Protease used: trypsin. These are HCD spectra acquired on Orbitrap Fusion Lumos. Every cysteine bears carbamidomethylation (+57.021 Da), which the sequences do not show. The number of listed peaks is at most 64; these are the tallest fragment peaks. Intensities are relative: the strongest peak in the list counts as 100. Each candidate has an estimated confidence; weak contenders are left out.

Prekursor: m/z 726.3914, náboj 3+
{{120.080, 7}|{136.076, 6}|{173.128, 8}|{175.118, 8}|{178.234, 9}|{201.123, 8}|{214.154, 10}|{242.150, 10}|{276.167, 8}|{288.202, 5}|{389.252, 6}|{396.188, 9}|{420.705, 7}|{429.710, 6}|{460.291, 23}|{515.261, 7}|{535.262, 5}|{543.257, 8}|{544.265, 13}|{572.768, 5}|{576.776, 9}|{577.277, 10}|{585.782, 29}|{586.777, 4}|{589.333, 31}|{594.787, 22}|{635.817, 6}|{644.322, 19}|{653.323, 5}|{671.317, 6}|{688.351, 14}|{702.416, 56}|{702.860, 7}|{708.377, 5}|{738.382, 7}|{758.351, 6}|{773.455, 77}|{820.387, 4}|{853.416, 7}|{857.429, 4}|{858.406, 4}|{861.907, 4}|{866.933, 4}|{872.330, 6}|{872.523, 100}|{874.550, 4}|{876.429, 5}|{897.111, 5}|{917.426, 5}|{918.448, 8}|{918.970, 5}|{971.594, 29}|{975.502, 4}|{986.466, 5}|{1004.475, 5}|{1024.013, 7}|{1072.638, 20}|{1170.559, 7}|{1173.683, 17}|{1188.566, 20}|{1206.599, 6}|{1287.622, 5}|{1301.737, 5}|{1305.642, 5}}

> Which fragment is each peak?
175.118 is y1 +R, 276.167 is y2 +T, 389.252 is y3 +L, 460.291 is y4 +A, 589.333 is y5 +E, 702.416 is y6 +I, 773.455 is y7 +A, 872.523 is y8 +V, 971.594 is y9 +V, 1072.638 is y10 +T, 1173.683 is y11 +T, 1301.737 is y12 +Q, 242.150 is b2 +QL, 688.351 is b7, 876.429 is b9 +ST, 1004.475 is b10 +Q, 1305.642 is b13 +TTV, 396.188 is b5-NH3, 543.257 is b6-NH3, 671.317 is b7-NH3, 758.351 is b8-NH3, 858.406 is b9-H2O, 986.466 is b10-H2O, 1188.566 is b12-H2O, 1287.622 is b13-H2O, 214.154 is a2, 173.128 is int(TV-CO), 201.123 is int(TV), 120.080 is imm F

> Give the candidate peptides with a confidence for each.
QLGGGFQSTQTTVVAIEALTR
ID confidence: 0.99

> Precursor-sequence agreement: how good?
That is an error of +1.6 ppm, since the calculated m/z is 726.3902.